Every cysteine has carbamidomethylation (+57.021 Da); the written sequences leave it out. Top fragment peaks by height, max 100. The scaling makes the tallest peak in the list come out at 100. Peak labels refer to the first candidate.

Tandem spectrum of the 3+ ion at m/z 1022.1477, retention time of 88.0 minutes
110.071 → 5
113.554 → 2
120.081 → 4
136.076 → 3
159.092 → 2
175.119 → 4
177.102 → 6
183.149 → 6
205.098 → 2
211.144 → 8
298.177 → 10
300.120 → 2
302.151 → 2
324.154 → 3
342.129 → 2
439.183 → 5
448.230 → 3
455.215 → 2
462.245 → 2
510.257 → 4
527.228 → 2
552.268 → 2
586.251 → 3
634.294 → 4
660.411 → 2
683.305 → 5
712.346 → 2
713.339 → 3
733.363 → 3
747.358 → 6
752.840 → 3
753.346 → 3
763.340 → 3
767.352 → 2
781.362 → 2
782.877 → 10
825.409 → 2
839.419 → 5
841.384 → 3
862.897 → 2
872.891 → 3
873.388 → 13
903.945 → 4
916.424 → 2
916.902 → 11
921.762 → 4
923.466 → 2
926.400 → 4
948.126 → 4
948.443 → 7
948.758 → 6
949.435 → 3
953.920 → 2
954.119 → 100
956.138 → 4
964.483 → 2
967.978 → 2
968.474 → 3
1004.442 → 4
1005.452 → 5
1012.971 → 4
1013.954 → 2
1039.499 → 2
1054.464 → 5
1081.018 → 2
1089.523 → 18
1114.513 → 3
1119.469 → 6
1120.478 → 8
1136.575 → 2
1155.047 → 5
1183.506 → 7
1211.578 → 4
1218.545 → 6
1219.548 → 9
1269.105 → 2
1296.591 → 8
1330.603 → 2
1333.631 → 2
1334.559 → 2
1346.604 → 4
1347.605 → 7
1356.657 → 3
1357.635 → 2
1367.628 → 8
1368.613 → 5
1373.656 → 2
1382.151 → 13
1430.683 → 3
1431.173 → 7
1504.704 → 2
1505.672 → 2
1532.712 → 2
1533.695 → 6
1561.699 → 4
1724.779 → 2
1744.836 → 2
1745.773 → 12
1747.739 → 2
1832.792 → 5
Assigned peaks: imm(H) = 110.071; imm(F) = 120.081; imm(Y) = 136.076; imm(W) = 159.092; y(1) = 175.119; a(2) = 177.102; b(2) = 205.098; b(3) = 302.151; PPE internal = 324.154; PED internal = 342.129; PPED internal = 439.183; y(3) = 448.230; PEDL internal = 455.215; PPEDL internal = 552.268; y(5) = 634.294; PPEDLM internal = 683.305; y(12)++ = 752.840; y(12)++ isotope = 753.346; y(6) = 763.340; y(13)++ = 781.362; y(14)++ = 862.897; y(24)+++ = 921.762; y(7) = 926.400; y(25)+++ = 954.119; y(8) = 1054.464; y(19)-NH3++ = 1081.018; y(19)++ = 1089.523; y(20)++ = 1155.047; y(9) = 1183.506; y(21)++ = 1211.578; y(22)++ = 1269.105; y(10) = 1296.591; y(23)++ = 1333.631; y(11) = 1367.628; y(24)++ = 1382.151; y(25)++ = 1430.683; y(25)++ isotope = 1431.173; y(12) = 1504.704; precursor++ = 1532.712; y(13) = 1561.699; y(14) = 1724.779
Peptide candidates:
* GFPPEDLMPLATAYGHALEQYEGESWR, 0.99
Molecular formula: C139H198N34O43S; Monoisotopic mass: 3063.4073 Da; Protein match: Endoplasmic reticulum protein SC65 (P3h4, Q8K2B0); Position in protein: 27-53; Taxon: Mus musculus

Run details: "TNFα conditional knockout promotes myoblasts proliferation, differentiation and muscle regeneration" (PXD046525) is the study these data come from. The sample material stems from Mus musculus. Nuclear/cytoplasmic protein kit extraction, sonication, acetone precipitation, trypsin digestion, DTT/IAA; nanoLC (EASY-nLC 1200, 25 cm C18, 90 min gradient) on Orbitrap Exploris 480 with FAIMS (-45/-65 V), DDA top-25 HCD. Sample conditions: material: primary myoblasts; genotype: floxed control (Tnf flox); time: 2 days differentiation; extract: nuclear protein fraction. Protein digestion was performed with trypsin. Instrument and fragmentation method: Orbitrap Exploris 480, HCD.